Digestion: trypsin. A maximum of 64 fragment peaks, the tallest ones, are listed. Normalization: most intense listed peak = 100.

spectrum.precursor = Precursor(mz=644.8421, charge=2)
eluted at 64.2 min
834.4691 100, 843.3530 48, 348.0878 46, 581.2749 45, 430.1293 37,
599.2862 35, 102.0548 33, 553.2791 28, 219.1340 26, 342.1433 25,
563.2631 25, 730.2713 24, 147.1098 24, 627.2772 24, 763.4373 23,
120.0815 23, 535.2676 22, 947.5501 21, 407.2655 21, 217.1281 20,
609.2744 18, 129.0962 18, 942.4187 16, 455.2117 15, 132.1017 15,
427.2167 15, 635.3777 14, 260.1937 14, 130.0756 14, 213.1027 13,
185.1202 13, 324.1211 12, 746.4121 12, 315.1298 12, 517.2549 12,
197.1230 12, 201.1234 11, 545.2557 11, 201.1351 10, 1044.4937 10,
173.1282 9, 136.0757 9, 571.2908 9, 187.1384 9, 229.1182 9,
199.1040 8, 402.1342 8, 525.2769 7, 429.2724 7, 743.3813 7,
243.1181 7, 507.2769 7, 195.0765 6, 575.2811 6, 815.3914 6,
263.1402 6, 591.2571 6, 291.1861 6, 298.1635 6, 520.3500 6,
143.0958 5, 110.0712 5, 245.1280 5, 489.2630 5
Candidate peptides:
1. [Gln->pyro-Glu]-QTEIAQDIFLK, 99%
PTMs: cyclisation to pyroglutamate on the N-terminus | Monoisotopic mass: 1287.6711 Da | Mass error: -1.1 ppm | Cleavages seen: 7 of 10 | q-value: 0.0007 | Measured neutral mass: 1287.670 Da | Order taken from the database: Q1-E3, L10-K11
Labelled peaks: 102.0548 is imm. E, 120.0815 is imm. F, 195.0765 is b2-H2O, 260.1937 is y2, 315.1298 is internal-AQD, 324.1211 is b3-H2O, 407.2655 is y3, 427.2167 is a4, 455.2117 is b4, 520.3500 is y4, 635.3777 is y5, 746.4121 is y6-NH3, 763.4373 is y6, 834.4691 is y7, 947.5501 is y8